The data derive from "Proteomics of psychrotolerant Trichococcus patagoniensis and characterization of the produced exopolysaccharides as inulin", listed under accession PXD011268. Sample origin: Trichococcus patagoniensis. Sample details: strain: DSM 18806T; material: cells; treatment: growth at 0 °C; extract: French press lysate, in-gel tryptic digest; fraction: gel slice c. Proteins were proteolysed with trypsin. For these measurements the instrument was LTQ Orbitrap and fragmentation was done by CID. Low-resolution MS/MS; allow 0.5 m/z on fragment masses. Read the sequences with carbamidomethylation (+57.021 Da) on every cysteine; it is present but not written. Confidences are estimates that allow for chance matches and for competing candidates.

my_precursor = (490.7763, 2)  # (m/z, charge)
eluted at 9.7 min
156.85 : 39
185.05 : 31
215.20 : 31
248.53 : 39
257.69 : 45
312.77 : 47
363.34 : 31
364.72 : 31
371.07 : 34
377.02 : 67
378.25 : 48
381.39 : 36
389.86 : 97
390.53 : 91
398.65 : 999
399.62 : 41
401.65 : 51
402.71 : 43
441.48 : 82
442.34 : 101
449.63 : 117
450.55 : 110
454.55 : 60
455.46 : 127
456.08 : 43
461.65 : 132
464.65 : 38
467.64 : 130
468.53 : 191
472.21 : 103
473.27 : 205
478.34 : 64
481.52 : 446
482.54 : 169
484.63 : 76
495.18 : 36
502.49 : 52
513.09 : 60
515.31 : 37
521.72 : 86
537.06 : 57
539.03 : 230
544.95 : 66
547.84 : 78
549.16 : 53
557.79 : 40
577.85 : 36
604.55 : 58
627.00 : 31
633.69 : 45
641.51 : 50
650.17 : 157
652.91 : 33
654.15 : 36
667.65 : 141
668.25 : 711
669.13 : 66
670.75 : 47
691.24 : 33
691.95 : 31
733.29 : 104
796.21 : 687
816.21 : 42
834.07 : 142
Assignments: b2 at 185.05; y7-H2O++ at 389.86; y7++ at 398.65; b4 at 442.34; y8++ at 455.46; p-H2O++ at 481.52; b5-H2O at 495.18; b5 at 513.09; y5 at 539.03; y6-H2O at 650.17; y6 at 668.25; y6 isotope at 669.13; b7 at 733.29; y7 at 796.21
ID: ALKEAGYTK (prob. 0.99)
PTMs: none | Molecular formula: C44H73N11O14 | Bond coverage: 6 of 8 | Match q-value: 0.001 | Source protein: ATP-dependent RNA helicase CshA (C8U37_11537, A0A2T5IGJ4) | Precursor neutral mass: 979.538 Da